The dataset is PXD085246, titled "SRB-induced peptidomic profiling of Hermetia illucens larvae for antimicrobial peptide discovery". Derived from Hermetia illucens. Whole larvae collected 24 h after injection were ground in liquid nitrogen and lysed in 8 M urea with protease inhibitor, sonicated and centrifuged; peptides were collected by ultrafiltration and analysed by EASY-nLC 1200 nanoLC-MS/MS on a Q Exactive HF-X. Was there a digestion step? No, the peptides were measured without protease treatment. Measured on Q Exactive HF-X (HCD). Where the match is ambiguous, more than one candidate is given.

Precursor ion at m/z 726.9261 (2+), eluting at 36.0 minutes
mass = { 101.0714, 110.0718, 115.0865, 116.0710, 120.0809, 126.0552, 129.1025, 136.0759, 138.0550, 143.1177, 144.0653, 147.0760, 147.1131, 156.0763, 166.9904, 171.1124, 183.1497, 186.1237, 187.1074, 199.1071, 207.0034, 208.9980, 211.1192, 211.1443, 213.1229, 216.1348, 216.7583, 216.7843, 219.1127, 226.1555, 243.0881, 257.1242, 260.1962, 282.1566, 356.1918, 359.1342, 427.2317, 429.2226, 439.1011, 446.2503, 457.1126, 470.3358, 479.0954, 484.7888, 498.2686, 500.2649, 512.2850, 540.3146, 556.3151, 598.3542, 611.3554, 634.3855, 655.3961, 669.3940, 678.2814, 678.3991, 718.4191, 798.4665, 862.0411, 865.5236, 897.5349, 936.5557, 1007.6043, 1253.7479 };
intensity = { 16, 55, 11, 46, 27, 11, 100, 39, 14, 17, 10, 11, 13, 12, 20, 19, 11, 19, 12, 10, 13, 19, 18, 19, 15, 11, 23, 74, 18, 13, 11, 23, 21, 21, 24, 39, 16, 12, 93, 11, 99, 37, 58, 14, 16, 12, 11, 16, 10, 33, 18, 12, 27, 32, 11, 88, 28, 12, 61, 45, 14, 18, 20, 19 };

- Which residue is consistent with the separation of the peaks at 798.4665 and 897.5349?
  Observed difference: 99.0684. Matching residue: valine (V). Residue mass: 99.0684.

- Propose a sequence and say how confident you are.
  FAARAAPIVAARAAP
ID confidence: near certain

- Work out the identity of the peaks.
  116.0710	y1
865.5236	y9
598.3542	b12++
669.3940	b14++
718.4191	prec-NH3++
655.3961	y7
120.0809	imm F
1007.6043	y11
936.5557	y10
219.1127	b2
484.7888	b10++
897.5349	b9
798.4665	b8
187.1074	y2
500.2649	b5-NH3
429.2226	b4-NH3
446.2503	b4
556.3151	y6

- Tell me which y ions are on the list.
  y1, y2, y6, y7, y9, y10 and y11.

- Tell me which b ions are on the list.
  b2, b4, b8, b9, b10, b12 and b14.

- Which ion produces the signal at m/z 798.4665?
  Peak m/z 798.4665 -> b8: the first 8 residues (FAARAAPI), charge 1+.